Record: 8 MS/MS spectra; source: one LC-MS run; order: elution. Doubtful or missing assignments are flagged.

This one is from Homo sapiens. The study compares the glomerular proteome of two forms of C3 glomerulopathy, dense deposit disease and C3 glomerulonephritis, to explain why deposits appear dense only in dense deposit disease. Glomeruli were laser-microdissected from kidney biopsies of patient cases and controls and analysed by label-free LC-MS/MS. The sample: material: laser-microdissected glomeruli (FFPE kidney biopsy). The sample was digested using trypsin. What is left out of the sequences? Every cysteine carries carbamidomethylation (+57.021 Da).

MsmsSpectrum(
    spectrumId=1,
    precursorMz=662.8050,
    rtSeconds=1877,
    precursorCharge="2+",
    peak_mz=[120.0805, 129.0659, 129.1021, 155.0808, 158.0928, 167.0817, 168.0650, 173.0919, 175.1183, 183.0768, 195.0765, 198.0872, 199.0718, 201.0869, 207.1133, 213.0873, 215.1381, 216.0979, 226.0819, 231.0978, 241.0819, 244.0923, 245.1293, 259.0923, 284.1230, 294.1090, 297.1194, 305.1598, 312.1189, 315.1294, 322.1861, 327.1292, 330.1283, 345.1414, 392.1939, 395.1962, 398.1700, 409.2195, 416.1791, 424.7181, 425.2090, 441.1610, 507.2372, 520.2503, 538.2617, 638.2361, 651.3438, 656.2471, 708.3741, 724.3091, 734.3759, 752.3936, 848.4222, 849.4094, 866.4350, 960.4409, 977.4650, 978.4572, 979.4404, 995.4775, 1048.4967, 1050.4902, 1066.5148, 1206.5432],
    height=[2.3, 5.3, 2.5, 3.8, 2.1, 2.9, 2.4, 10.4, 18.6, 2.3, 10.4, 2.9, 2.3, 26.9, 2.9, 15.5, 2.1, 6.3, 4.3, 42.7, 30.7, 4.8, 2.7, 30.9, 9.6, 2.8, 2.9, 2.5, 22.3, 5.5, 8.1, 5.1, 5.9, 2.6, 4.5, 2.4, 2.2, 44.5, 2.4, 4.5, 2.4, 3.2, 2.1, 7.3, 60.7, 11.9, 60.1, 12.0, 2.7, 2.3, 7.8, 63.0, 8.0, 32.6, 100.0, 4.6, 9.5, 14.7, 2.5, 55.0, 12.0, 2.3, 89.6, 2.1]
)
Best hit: EEAENTLQ(+0.98)SFR
Confidence: confident, 99%
Modifications: deamidation on Q8 | Calculated monoisotopic mass: 1323.5943 Da | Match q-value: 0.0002 | Source protein: Vimentin (VIM, P08670) | Protein positions: 197-207 | Protein's organism: Homo sapiens
Fragment annotation: 120.0805 [Imm-F], 158.0928 [y1-NH3], 173.0919 [internal EA-CO], 175.1183 [y1], 183.0768 [internal EA-H2O], 198.0872 [internal NT-H2O], 201.0869 [internal EA], 215.1381 [internal TL], 216.0979 [internal NT], 226.0819 [internal EN-H2O], 231.0978 [a2], 241.0819 [b2-H2O], 244.0923 [internal EN], 259.0923 [b2], 297.1194 [internal AEN-H2O], 305.1598 [y2-NH3], 312.1189 [b3-H2O], 315.1294 [internal AEN], 322.1861 [y2], 327.1292 [internal ENT-H2O], 330.1283 [b3], 345.1414 [internal ENT], 392.1939 [y3-NH3], 409.2195 [y3], 416.1791 [internal AENT], 424.7181 [y7-H2O²⁺], 425.2090 [y7-NH3²⁺], 441.1610 [b4-H2O], 520.2503 [y4-H2O], 538.2617 [y4], 651.3438 [y5], 656.2471 [b6-H2O], 734.3759 [y6-H2O], 752.3936 [y6], 848.4222 [y7-H2O], 849.4094 [y7-NH3], 866.4350 [y7], 977.4650 [y8-H2O], 978.4572 [y8-NH3], 995.4775 [y8], 1048.4967 [y9-H2O], 1066.5148 [y9]

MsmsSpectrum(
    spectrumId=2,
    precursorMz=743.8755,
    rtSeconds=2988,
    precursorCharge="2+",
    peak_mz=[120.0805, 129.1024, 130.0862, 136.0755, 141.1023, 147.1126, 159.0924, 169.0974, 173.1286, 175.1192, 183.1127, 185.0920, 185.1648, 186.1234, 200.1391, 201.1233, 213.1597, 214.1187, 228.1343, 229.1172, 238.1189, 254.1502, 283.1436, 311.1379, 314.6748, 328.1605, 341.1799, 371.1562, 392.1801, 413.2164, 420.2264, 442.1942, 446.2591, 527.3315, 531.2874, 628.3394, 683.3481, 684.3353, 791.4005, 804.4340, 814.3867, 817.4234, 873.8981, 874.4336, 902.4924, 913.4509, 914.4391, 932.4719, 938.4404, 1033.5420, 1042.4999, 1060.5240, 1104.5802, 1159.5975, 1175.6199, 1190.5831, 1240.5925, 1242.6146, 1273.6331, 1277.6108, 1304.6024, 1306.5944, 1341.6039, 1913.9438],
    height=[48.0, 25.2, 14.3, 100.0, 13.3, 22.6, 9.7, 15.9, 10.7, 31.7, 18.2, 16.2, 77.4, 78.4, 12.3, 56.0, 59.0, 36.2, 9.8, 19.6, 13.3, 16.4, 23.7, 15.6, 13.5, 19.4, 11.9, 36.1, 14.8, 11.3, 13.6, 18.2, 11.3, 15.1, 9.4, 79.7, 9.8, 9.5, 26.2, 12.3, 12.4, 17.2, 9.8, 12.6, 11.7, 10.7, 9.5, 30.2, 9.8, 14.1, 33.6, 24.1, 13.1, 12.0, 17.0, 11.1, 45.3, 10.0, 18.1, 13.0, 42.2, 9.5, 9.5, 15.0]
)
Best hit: NVNVQN(+0.98)FHISWK
Confidence: fairly confident, 90%
Close rivals: NVNVQ(+0.98)NFHISWK, doubtful, 5%
Same sequence; the site is what is uncertain.
Modifications: deamidation on N6 | Calculated monoisotopic mass: 1485.7365 Da | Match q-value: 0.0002 | Source protein: Alpha-actinin-4 (ACTN4, O43707) | Protein positions: 182-193 | Protein's organism: Homo sapiens
Fragment annotation (first sequence): 120.0805 [Imm-F], 129.1024 [y1-H2O], 130.0862 [y1-NH3], 147.1126 [y1], 159.0924 [Imm-W], 186.1234 [a2], 214.1187 [b2], 311.1379 [b3-NH3], 328.1605 [b3], 420.2264 [y3], 817.4234 [y6], 914.4391 [y7-H2O], 932.4719 [y7], 1042.4999 [y8-H2O], 1060.5240 [y8], 1159.5975 [y9], 1273.6331 [y10]

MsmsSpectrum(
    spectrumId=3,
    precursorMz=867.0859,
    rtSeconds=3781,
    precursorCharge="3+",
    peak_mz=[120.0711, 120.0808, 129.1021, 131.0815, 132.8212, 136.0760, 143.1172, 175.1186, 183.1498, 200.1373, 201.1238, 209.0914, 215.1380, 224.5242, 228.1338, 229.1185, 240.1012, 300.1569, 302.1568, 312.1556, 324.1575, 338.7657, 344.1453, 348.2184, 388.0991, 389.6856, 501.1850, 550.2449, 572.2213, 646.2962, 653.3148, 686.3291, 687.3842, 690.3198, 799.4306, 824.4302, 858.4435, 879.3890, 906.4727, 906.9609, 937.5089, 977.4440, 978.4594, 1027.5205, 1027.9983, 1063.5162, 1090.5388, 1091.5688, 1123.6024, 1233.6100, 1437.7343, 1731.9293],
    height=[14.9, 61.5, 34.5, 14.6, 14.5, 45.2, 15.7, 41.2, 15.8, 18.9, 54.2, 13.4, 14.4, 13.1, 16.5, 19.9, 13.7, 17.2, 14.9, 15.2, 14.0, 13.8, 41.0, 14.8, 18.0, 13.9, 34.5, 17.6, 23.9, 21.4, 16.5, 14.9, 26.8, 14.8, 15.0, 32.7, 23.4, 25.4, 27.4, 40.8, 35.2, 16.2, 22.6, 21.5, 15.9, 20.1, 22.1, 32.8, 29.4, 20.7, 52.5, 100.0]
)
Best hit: VEDMAELTCLNEASVLHNLK(+27.99)ER
Confidence: doubtful, 35%
Fragment annotation: 175.1186 [y1], 201.1238 [a2], 229.1185 [b2], 344.1453 [b3], 687.3842 [y5], 824.4302 [y6], 906.4727 [y15²⁺], 937.5089 [y7], 1027.5205 [y17²⁺], 1123.6024 [y9], 1437.7343 [y12]

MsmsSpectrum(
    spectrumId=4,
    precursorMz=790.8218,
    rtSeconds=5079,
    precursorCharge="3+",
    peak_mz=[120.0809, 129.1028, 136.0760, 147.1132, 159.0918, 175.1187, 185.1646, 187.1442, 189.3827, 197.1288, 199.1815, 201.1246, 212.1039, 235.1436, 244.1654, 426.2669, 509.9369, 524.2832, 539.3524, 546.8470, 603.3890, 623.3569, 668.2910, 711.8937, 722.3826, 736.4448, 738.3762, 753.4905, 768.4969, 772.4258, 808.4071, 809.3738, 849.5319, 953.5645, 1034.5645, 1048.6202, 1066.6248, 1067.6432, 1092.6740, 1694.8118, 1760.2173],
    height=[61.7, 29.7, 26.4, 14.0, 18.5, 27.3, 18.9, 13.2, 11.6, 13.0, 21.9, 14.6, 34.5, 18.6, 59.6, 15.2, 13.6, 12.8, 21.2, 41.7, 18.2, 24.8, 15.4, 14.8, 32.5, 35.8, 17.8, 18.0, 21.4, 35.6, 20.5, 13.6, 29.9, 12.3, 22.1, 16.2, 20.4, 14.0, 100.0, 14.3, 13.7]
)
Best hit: LLGK(+27.99)VTIAQGGVLPNIQAVLLPK
Confidence: doubtful, 25%
Close rivals: (+27.99)-LLGKVTIAQGGVLPNIQAVLLPK, doubtful, 10%
Same sequence; the site is what is uncertain.
Fragment annotation (first sequence): 129.1028 [y1-H2O], 147.1132 [y1], 199.1815 [a2], 244.1654 [y2], 524.2832 [internal PNIQA], 539.3524 [b5], 546.8470 [y10²⁺], 603.3890 [y11²⁺], 736.4448 [b15-H2O²⁺], 753.4905 [b7], 768.4969 [y7], 1048.6202 [b11-H2O], 1066.6248 [b11], 1092.6740 [y10]

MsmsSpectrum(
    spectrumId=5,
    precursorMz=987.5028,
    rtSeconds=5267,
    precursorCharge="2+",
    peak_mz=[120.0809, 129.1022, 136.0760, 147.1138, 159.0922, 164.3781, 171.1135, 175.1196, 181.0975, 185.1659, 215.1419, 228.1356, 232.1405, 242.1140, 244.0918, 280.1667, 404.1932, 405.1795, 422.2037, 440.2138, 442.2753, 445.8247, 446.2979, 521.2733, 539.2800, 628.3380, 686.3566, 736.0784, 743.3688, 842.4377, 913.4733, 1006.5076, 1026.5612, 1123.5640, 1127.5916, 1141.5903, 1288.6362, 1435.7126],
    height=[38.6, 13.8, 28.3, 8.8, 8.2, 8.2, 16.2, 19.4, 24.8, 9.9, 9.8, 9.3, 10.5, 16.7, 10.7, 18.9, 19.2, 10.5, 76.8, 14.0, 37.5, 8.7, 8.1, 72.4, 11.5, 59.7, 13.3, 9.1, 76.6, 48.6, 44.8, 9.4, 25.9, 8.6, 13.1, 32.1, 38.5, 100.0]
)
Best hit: (+27.99)-VNPTVFFDIAVDGEPLGR
Confidence: fairly confident, 90%
Modifications: formylation on the N-terminus | Calculated monoisotopic mass: 1972.9894 Da | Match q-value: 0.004 | Source protein: Peptidyl-prolyl cis-trans isomerase A (PPIA, P62937) | Protein positions: 2-19 | Protein's organism: Homo sapiens
Fragment annotation: 120.0809 [Imm-F], 171.1135 [internal AV], 175.1196 [y1], 232.1405 [y2], 242.1140 [b2], 422.2037 [b4-H2O], 440.2138 [b4], 442.2753 [y4], 521.2733 [b5-H2O], 539.2800 [b5], 628.3380 [y6], 686.3566 [b6], 743.3688 [y7], 842.4377 [y8], 913.4733 [y9], 1026.5612 [y10], 1123.5640 [y11-H2O], 1141.5903 [y11], 1288.6362 [y12], 1435.7126 [y13]

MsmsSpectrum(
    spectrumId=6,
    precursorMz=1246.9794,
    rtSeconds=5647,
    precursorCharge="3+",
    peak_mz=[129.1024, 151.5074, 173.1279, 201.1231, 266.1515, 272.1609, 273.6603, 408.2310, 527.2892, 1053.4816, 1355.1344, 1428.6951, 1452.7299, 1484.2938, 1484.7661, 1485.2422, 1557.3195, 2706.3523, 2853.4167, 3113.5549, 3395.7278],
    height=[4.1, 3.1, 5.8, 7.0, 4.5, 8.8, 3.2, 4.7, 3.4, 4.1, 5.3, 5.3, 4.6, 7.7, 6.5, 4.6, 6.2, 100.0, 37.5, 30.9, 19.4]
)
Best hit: unidentified

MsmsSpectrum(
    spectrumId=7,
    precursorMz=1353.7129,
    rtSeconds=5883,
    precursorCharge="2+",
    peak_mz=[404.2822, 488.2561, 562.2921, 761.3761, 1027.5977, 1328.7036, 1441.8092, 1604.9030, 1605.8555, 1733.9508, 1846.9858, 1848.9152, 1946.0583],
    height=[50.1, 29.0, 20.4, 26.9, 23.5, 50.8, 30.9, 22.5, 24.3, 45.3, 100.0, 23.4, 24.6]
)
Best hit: GAPVYMAAVLEYLTAEILELAGNAAR
Confidence: tentative, 60%
Fragment annotation: 488.2561 [b5], 761.3761 [b8], 1027.5977 [y10], 1328.7036 [y13], 1441.8092 [y14], 1604.9030 [y15], 1733.9508 [y16], 1846.9858 [y17], 1946.0583 [y18]

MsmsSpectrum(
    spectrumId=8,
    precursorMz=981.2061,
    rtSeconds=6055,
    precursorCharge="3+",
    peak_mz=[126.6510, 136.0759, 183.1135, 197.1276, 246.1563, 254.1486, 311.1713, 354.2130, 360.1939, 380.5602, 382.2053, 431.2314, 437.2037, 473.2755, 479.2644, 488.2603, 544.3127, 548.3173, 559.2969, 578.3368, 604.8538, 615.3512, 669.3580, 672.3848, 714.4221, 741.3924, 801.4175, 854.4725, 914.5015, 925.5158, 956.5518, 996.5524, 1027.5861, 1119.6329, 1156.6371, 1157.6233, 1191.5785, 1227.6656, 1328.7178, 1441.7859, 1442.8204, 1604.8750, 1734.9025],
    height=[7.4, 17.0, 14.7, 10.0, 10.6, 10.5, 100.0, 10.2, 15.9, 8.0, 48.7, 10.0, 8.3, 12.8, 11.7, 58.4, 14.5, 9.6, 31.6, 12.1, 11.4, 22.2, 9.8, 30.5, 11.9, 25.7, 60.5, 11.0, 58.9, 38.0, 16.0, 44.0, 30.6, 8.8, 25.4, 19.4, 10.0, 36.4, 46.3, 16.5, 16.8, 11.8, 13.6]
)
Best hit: (+26.02)-VGAGAPVYLAAVLEYLTAEILELAGNAAR
Confidence: fairly confident, 90%
Modifications: an acetaldehyde adduct on the N-terminus | Calculated monoisotopic mass: 2940.5961 Da | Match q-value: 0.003
Fragment annotation: 136.0759 [Imm-Y], 183.1135 [b2], 197.1276 [internal PV], 246.1563 [y2], 254.1486 [b3], 311.1713 [b4], 354.2130 [a5], 360.1939 [internal PVY], 382.2053 [b5], 431.2314 [y4], 473.2755 [internal PVYL], 479.2644 [b6], 488.2603 [y5], 544.3127 [internal PVYLA], 559.2969 [y6], 578.3368 [b7], 615.3512 [internal PVYLAA], 672.3848 [y7], 741.3924 [b8], 801.4175 [y8], 854.4725 [b9], 914.5015 [y9], 925.5158 [b10], 996.5524 [b11], 1027.5861 [y10], 1156.6371 [y11], 1227.6656 [y12], 1328.7178 [y13], 1441.7859 [y14], 1604.8750 [y15]